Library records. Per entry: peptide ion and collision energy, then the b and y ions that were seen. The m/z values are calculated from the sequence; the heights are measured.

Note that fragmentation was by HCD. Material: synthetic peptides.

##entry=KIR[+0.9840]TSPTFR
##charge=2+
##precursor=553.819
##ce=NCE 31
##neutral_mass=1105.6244
#mz  Int.  annotation
978.537  10  y(8)+
865.453  22  y(7)+
708.367  100  y(6)+
607.320  25  y(5)+
520.288  17  y(4)+
489.772  2  y(8)++
433.230  1  y(7)++
399.271  2  b(3)+
322.187  1  y(2)+
304.164  1  y(5)++
260.648  1  y(4)++
242.186  16  b(2)+
175.119  9  y(1)+

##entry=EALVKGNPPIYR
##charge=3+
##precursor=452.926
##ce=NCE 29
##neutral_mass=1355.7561
#mz  Int.  annotation
944.531  6  y(8)+
816.436  17  y(7)+
759.415  4  y(6)+
712.399  3  b(7)+
645.372  28  y(5)+
614.364  2  y(11)++
578.846  4  y(10)++
548.319  100  y(4)+
522.303  9  y(9)++
472.769  23  y(8)++
453.756  5  b(9)++
451.266  21  y(3)+
338.182  9  y(2)+
323.190  48  y(5)++
274.663  9  y(4)++
201.087  5  b(2)+
175.119  7  y(1)+

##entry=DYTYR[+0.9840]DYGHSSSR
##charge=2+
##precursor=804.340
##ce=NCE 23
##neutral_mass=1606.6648
#mz  Int.  annotation
1433.560  2  b(12)+
1346.528  2  b(11)+
1329.582  5  y(11)+
1259.496  2  b(10)+
1228.534  13  y(10)+
1172.464  10  b(9)+
1065.471  33  y(9)+
1035.405  2  b(8)+
908.386  100  y(8)+
815.321  10  b(6)+
793.359  56  y(7)+
746.826  33  y(12)++
700.294  1  b(5)+
665.295  70  y(11)++
630.295  41  y(6)+
614.771  37  y(10)++
573.274  18  y(5)+
543.209  10  b(4)+
533.239  10  y(9)++
436.215  28  y(4)+
380.145  36  b(3)+
349.183  14  y(3)+
279.098  19  b(2)+
262.151  5  y(2)+
175.119  5  y(1)+

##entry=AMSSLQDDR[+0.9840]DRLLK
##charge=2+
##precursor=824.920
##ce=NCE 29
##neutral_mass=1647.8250
#mz  Int.  annotation
1502.727  14  b(13)+
1446.755  12  y(12)+
1389.643  11  b(12)+
1159.607  60  y(9)+
1031.548  72  y(8)+
916.521  47  y(7)+
848.345  9  b(8)+
801.494  33  y(6)+
789.401  11  y(13)++
733.319  11  b(7)+
723.881  100  y(12)++
695.325  34  b(12)++
680.365  27  y(11)++
644.409  58  y(5)+
638.783  10  b(11)++
580.307  13  y(9)++
529.382  70  y(4)+
490.233  11  b(5)+
373.281  9  y(3)+
290.117  31  b(3)+
260.197  26  y(2)+
203.085  63  b(2)+
147.113  63  y(1)+

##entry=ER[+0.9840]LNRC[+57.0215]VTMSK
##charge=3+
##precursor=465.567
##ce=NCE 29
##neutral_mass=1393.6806
#mz  Int.  annotation
995.476  3  y(8)+
725.332  6  y(6)+
633.326  4  y(10)++
565.301  9  y(5)+
554.784  100  y(9)++
498.242  98  y(8)++
466.233  54  y(4)+
441.220  24  y(7)++
365.185  22  y(3)+
287.135  2  b(2)+
234.145  33  y(2)+
233.620  3  y(4)++
147.113  13  y(1)+

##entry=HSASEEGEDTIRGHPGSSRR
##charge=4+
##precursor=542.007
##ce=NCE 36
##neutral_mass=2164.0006
#mz  Int.  annotation
942.344  5  b(9)+
935.444  6  y(17)++
891.927  12  y(16)++
827.406  19  y(15)++
762.885  27  y(14)++
676.654  42  y(19)+++
659.358  16  y(6)+
647.644  38  y(18)+++
623.965  23  y(17)+++
612.339  16  y(11)++
594.954  5  y(16)+++
562.306  4  y(5)+
551.940  7  y(15)+++
512.210  12  b(5)+
508.926  22  y(14)+++
446.904  14  y(12)+++
427.223  5  y(8)++
408.562  31  y(11)+++
383.167  3  b(4)+
330.183  100  y(6)++
225.098  60  b(2)+
175.119  54  y(1)+

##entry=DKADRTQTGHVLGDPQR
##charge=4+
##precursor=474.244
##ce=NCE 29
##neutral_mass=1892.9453
#mz  Int.  annotation
973.470  3  b(9)+
784.431  6  y(7)+
747.868  2  b(14)++
685.363  52  y(6)+
605.302  19  b(11)++
572.279  66  y(5)+
555.768  100  b(10)++
550.948  44  y(15)+++
540.283  4  y(10)++
527.269  3  y(14)+++
515.257  3  y(4)+
498.915  13  b(14)+++
487.239  8  b(9)++
460.572  4  b(13)+++
403.871  9  b(11)+++
400.230  91  y(3)+
370.848  18  b(10)+++
343.185  3  y(6)++
244.129  3  b(2)+
200.619  2  y(3)++
175.119  7  y(1)+

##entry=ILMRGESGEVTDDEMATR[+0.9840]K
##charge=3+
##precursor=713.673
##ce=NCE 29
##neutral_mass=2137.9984
#mz  Int.  annotation
1403.647  2  b(13)+
1288.620  2  b(12)+
1173.593  5  b(11)+
1166.536  2  y(10)+
1072.546  36  b(10)+
1067.467  27  y(9)+
973.477  100  b(9)+
966.420  23  y(8)+
956.922  4  y(17)++
851.393  14  y(7)+
844.435  10  b(8)+
787.413  5  b(7)+
766.849  5  b(14)++
736.366  10  y(6)+
702.327  9  b(13)++
700.381  8  b(6)+
644.814  1  b(12)++
607.323  18  y(5)+
587.300  12  b(11)++
536.776  6  b(10)++
534.237  6  y(9)++
514.317  1  b(4)+
487.242  22  b(9)++
476.283  19  y(4)+
405.246  13  y(3)+
304.198  6  y(2)+
227.175  12  b(2)+
147.113  6  y(1)+

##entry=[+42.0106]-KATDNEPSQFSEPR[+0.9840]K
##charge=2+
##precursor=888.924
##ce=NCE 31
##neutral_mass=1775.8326
#mz  Int.  annotation
1606.734  4  y(14)+
1535.697  6  y(13)+
1434.650  4  y(12)+
1376.596  41  b(12)+
1319.623  12  y(11)+
1247.554  3  b(11)+
1205.580  11  y(10)+
1160.522  4  b(10)+
1076.537  76  y(9)+
1013.453  8  b(9)+
979.484  8  y(8)+
885.395  3  b(8)+
803.871  3  y(14)++
764.394  17  y(6)+
701.310  33  b(6)+
617.325  19  y(5)+
572.267  9  b(5)+
530.293  4  y(4)+
458.225  39  b(4)+
401.251  100  y(3)+
343.198  17  b(3)+
304.198  7  y(2)+
242.150  33  b(2)+
171.113  20  b(1)+
147.113  25  y(1)+